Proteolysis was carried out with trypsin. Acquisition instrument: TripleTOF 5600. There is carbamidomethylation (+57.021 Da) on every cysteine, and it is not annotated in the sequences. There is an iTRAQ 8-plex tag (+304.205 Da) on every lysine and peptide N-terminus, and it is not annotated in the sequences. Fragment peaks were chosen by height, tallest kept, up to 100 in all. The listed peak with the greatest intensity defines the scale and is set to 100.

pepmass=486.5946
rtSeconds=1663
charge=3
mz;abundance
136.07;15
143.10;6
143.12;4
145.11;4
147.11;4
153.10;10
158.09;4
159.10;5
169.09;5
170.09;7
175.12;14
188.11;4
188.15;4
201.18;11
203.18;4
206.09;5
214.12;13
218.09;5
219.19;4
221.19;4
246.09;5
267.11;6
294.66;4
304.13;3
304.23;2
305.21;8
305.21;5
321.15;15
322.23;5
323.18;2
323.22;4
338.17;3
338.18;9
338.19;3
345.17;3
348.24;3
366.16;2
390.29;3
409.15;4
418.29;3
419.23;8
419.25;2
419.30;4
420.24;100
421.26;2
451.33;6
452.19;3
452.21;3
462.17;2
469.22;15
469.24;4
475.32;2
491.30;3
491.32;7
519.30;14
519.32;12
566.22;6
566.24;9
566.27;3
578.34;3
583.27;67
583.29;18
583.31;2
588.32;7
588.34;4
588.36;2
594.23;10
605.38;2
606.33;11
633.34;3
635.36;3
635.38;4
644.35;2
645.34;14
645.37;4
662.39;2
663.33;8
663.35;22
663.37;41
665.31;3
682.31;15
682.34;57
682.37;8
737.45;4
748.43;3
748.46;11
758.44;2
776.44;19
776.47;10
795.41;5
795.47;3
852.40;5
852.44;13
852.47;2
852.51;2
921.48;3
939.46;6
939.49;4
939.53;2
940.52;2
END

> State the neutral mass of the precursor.
Neutral mass = 3 × (m/z − 1.00728) = 1456.762 Da.

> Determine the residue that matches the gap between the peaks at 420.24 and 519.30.
The two peaks differ by 99.06; this matches valine (V), residue mass 99.07.

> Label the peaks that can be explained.
338.18	y2 +YR
469.22	y3 +M
583.27	y4 +N
682.34	y5 +V
795.41	y6 +L
852.44	y7 +G
939.49	y8 +S
420.24	b1 +D
519.30	b2 +V
663.37	b4 +SG
776.44	b5 +L
158.09	y1-NH3
321.15	y2-NH3
452.19	y3-NH3
566.24	y4-NH3
665.31	y5-NH3
921.48	y8-H2O
588.34	b3-H2O
645.34	b4-H2O
758.44	b5-H2O
491.32	a2
578.34	a3
409.15	int NMY
136.07	immonium Y
305.21	cleaved tag

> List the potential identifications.
- DVSGLVNMYR (near certain)

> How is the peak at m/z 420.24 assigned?
What appears at m/z 420.24 is b1, namely the first residue (D), charge 1+.

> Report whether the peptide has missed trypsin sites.
No missed cleavages.